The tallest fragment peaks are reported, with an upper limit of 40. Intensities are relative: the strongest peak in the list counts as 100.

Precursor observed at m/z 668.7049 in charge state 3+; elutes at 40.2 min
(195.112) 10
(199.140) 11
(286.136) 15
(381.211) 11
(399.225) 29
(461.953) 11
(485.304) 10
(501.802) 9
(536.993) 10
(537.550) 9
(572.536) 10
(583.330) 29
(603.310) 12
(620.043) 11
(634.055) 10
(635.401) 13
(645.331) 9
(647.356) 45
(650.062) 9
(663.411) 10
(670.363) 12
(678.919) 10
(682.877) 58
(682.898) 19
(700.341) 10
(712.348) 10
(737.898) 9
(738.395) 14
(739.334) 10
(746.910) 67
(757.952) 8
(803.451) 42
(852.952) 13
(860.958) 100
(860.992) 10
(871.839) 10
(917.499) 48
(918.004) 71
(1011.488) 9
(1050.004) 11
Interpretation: GLLDLQAQYPQFISRVR
Confidence: 99%
Other possibilities: nothing close
Chemical formula: C91H146N26O25
Precursor mass error: -1.2 ppm
Intensity explained: 65%
Protein's organism: Mus musculus
Residues the ladder does not order: G1-L2, P10-R17
Assigned peaks: 860.958 y14(2+); 918.004 y15(2+)+i; 746.910 y12(2+); 682.877 y11(2+); 917.499 y15(2+); 647.356 y10(2+); 803.451 y13(2+); 399.225 b4; 583.330 y9(2+); 738.395 y12-17(2+); 381.211 b4-18; 501.802 y8(2+); 737.898 y12-18(2+)

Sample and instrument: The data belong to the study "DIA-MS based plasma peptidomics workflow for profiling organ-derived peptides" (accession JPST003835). The origin of the sample is Mus musculus. The sample: material: cerebellum; extract: endogenous peptide extract. The analysis was done without digesting the sample with a protease. The instrument was timsTOF HT.